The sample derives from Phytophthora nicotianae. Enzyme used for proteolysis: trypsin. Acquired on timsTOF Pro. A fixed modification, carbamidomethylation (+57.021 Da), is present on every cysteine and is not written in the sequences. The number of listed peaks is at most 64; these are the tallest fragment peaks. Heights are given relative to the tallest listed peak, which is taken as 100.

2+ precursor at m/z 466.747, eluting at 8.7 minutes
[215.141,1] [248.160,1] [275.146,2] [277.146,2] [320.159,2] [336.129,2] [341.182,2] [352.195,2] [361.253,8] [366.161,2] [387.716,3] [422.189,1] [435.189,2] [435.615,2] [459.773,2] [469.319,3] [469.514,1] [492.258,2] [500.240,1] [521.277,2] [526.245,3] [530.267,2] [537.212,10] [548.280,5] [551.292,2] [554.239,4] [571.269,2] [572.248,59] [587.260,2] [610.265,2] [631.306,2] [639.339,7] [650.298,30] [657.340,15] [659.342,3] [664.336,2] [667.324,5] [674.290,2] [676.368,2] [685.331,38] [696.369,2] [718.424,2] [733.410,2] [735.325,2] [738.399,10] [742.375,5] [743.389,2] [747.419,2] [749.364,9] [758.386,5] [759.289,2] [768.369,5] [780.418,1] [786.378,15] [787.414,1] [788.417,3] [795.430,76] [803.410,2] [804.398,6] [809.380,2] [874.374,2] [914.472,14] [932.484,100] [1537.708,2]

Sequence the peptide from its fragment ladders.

The 2+ precursor ion, m/z 466.747, has neutral mass 931.479 Da.

Reading from the C-terminal end, the y series starts at water plus a proton (19.018):
y2 248.160: +229.142 = possibly K + T (order not shown)
y ion 639.339: +391.179 = residues left unassigned
y ion 738.399: +99.060 = V
y ion 795.430: +57.031 = G
Delta (MH+ - last y): 137.06 = H

b ladder, read from the N-terminal end, beginning with a proton (1.007):
b ion 572.248: +571.241 = residues left unassigned
b ion 685.331: +113.083 = L/I
b ion 786.378: +101.047 = T
Interval from the last b ion to the full peptide (MH+ less H2O): 128.10 = K

Given the precursor mass, the b ion at 572.248 and the y ion at 639.339 break bonds that are 278.09 apart: possibly D + Y, or F + M, or M + M(+15.99) (order not shown)

Combined: HGV<278.09>LTK. These steps give only the mass of each gap. Any L could be I.

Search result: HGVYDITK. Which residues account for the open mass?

The gap of 278.09 is YD, calculated 278.090.
The whole peptide comes to 931.476 Da, against 931.479 measured.

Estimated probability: 99%
Matched peaks: 215.141 IT internal | 248.160 y2 | 320.159 GVY internal | 435.189 GVYD internal | 554.239 b5-H2O | 572.248 b5 | 639.339 y5 | 657.340 a6 | 667.324 b6-H2O | 685.331 b6 | 738.399 y6 | 758.386 a7 | 768.369 b7-H2O | 786.378 b7 | 795.430 y7 | 932.484 p